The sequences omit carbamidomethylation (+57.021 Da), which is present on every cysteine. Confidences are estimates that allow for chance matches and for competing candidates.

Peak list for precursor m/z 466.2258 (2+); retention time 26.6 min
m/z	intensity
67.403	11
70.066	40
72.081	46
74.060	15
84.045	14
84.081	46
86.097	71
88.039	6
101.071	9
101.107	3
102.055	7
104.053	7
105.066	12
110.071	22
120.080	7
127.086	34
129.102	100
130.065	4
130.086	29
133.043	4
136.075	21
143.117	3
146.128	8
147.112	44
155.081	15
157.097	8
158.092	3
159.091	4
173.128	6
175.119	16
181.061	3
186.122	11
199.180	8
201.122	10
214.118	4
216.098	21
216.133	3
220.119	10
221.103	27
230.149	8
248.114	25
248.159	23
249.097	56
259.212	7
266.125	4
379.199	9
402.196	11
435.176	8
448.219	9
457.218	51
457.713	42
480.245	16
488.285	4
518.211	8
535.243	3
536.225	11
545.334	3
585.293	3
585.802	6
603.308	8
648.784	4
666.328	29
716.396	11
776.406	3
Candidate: QHWTMTK
Conf.: 0.99
Modified residues: none
Elemental formula: C41H62N12O11S
Mass error: -1.2 ppm
Intensity explained: 55%
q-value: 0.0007
Precursor neutral mass: 930.437 Da
Explained peaks:
imm. T: 74.06
imm. Q-NH3: 84.05
imm. K-NH3: 84.08
a1: 101.07
imm. K: 101.11
imm. M: 104.05
imm. H: 110.07
y1-H2O: 129.10
y1-NH3: 130.09
y1: 147.11
imm. W: 159.09
y2-H2O: 230.15
b2-H2O: 248.11
y2: 248.16
b2-NH3: 249.10
b2: 266.13
y3: 379.20
y6²⁺: 402.20
b3-NH3: 435.18
precursor-H2O²⁺: 457.22
precursor-NH3²⁺: 457.71
y4: 480.25
b4-H2O: 535.24
b4-NH3: 536.23
y5: 666.33

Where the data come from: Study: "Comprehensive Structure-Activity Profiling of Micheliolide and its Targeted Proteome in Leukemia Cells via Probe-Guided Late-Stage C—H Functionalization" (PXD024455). Sample source (organism): Homo sapiens. The sample: strain: M9-ENL1; material: cell lysate; extract: neutravidin pull-down with biotinylated micheliolide probe. Protease for the digest: trypsin. Mass spectrometer: Q Exactive Plus. Fragmentation method: HCD.